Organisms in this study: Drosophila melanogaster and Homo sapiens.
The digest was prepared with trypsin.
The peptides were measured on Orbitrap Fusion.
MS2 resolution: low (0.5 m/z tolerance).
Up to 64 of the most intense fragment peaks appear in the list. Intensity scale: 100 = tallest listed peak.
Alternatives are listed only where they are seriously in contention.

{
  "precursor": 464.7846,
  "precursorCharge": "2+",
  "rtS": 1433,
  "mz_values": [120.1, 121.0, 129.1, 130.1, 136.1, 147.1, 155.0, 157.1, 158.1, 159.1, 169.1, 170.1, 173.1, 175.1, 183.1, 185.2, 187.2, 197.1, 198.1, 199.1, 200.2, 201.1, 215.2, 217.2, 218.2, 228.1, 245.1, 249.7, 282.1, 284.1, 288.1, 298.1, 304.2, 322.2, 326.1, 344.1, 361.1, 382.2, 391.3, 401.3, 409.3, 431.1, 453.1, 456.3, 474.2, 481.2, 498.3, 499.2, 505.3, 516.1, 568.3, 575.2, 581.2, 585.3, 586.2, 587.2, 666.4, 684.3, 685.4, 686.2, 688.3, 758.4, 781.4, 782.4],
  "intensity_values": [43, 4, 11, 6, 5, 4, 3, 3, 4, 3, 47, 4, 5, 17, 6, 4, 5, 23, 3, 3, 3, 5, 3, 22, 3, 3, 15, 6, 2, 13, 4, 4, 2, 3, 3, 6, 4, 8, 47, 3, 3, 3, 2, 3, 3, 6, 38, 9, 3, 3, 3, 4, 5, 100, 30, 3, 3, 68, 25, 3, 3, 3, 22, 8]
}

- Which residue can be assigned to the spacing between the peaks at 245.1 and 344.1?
  The observed gap, 99.0, agrees with the residue mass of valine (V), 99.1.

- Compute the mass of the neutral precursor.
  Neutral mass: 927.555 Da; formula: (m/z − 1.00728) × 2.

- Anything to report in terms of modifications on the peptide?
  No, none to report.

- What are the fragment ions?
  175.1 -> y1 +R; 288.1 -> y2 +L; 401.3 -> y3 +L; 498.3 -> y4 +P; 585.3 -> y5 +S; 684.3 -> y6 +V; 781.4 -> y7 +P; 391.3 -> y7^2; 245.1 -> b2 +FP; 344.1 -> b3 +V; 431.1 -> b4 +S; 157.1 -> y1-18; 481.2 -> y4-17; 568.3 -> y5-17; 284.1 -> y5-18^2; 666.4 -> y6-18; 382.2 -> y7-18^2; 326.1 -> b3-18; 217.2 -> a2; 499.2 -> y4 13C; 586.2 -> y5 13C; 685.4 -> y6 13C; 782.4 -> y7 13C

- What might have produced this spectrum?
  - FPVSPLLR, high, 99%

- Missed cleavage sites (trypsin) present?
  Zero.

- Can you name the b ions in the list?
  b2, b3 and b4.

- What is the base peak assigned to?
  m/z 585.3: y5, the last 5 residues (SPLLR), charge 1+.

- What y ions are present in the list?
  y1, y2, y3, y4, y5, y6 and y7.